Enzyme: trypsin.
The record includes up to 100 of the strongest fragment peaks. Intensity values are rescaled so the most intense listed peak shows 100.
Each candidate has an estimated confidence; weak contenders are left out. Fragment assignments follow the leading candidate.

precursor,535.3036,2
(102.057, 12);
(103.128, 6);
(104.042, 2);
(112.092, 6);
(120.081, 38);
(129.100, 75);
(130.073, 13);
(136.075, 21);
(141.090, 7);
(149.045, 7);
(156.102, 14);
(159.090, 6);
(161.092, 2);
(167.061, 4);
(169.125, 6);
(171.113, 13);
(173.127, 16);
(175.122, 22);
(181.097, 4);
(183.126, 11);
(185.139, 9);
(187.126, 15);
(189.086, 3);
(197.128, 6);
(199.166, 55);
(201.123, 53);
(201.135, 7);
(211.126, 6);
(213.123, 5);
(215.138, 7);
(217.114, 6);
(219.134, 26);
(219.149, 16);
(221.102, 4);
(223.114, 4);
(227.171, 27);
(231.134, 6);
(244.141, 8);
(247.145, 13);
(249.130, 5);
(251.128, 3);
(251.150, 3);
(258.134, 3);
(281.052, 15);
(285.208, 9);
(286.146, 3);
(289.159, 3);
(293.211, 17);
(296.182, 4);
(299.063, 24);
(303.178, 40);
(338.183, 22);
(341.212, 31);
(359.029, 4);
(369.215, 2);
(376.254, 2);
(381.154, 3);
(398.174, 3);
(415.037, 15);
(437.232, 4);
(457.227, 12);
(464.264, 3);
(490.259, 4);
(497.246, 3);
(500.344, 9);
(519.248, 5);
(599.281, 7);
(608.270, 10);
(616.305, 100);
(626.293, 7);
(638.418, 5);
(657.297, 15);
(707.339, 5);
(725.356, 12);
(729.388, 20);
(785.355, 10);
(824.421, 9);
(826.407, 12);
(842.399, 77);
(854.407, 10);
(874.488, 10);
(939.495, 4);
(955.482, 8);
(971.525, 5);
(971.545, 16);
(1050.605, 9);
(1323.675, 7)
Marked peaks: {"175.122": "y1+", "303.178": "y2+", "519.248": "y4+", "616.305": "y5+", "729.388": "y6+", "227.171": "b2+", "341.212": "b3+", "286.146": "y2-NH3+", "251.128": "y4-H2O++", "599.281": "y5-NH3+", "826.407": "y7-NH3+", "939.495": "y8-NH3+"}
ID: ILNLPTDQR (confidence 0.50); or LLNLPTDQR (confidence 0.50)
These differ only by I and L, which have the same mass.